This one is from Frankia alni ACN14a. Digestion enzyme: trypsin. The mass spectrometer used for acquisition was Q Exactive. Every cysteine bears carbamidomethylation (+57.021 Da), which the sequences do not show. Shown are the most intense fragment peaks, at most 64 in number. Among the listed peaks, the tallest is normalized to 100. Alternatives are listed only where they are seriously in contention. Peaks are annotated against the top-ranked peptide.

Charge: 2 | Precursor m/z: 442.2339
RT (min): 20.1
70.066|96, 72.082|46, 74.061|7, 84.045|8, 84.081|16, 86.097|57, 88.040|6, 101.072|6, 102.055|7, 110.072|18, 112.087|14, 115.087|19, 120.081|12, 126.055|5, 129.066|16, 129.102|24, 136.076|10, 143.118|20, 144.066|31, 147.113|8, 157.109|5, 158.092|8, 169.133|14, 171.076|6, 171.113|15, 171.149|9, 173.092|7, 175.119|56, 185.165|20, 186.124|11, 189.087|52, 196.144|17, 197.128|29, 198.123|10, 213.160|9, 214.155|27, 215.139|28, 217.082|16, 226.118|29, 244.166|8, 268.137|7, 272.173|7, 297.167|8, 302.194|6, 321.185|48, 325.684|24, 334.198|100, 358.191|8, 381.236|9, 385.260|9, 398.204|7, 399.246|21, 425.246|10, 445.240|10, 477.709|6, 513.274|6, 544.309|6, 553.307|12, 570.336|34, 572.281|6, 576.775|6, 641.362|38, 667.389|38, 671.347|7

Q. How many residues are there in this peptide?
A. Residue count: 8.

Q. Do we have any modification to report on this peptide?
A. Negative.

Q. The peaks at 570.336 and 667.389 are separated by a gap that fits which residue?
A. Gap 97.053: proline (P), residue mass 97.053.

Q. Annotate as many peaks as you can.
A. 334.198 (y6²⁺); 70.066 (P immonium); 86.097 (L/I immonium); 175.119 (y1); 189.087 (a2); 667.389 (y6); 570.336 (y5); 226.118 (internal PQ); 325.684 (y6-NH3²⁺); 217.082 (b2); 112.087 (R-NH3 immonium); 553.307 (y5-NH3); 425.246 (y4-NH3); 198.123 (internal PQ-CO); 385.260 (y3); 158.092 (y1-NH3); 84.045 (Q-NH3 immonium); 74.061 (T immonium); 88.040 (a1); 101.072 (Q immonium); 157.109 (y1-H2O)

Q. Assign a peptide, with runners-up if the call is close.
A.
#1 DTPQGPIR (90%)